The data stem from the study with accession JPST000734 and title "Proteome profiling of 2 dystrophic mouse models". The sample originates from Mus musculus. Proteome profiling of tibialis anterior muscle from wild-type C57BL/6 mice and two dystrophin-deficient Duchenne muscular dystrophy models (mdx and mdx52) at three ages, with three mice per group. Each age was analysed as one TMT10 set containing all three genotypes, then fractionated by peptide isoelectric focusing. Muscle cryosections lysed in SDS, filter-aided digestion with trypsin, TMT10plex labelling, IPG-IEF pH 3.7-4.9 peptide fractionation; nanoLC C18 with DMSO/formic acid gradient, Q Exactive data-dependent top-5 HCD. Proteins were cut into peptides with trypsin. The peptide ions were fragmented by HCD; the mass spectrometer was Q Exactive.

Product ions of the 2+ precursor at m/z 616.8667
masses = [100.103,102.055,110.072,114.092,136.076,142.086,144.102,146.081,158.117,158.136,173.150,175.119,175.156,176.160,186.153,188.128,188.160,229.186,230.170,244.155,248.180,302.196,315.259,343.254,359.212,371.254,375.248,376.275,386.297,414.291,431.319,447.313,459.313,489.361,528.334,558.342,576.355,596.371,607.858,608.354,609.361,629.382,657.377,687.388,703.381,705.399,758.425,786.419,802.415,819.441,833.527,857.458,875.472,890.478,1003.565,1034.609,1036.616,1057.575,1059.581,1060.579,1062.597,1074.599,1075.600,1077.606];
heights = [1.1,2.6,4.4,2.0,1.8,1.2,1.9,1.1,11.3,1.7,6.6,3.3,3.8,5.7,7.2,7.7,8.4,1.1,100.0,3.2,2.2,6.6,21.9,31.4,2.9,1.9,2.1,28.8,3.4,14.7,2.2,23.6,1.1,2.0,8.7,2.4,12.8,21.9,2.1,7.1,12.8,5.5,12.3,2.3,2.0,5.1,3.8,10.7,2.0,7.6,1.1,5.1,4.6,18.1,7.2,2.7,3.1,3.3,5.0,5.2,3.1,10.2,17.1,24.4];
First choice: (tmt)-LANEEAK(tmt) [almost certain]
Calculated monoisotopic mass: 1231.7178 Da; Precursor mass error: +0.9 ppm; Matched intensity: 60%; Cleavages seen: 6 of 6; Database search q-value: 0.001; Taxon: Mus musculus; Precursor neutral mass: 1231.719 Da; Residues the ladder does not order: none
Ion assignments:
102.055,Imm-E
230.170,whole tag
315.259,a1
343.254,b1
376.275,y1
386.297,a2
414.291,b2
447.313,y2
528.334,b3
558.342,y3-18
576.355,y3
607.858,prec-18(2+)
608.354,prec-17(2+)
629.382,a4
657.377,b4
687.388,y4-18
705.399,y4
758.425,a5
786.419,b5
802.415,y5-17
819.441,y5
857.458,b6
890.478,y6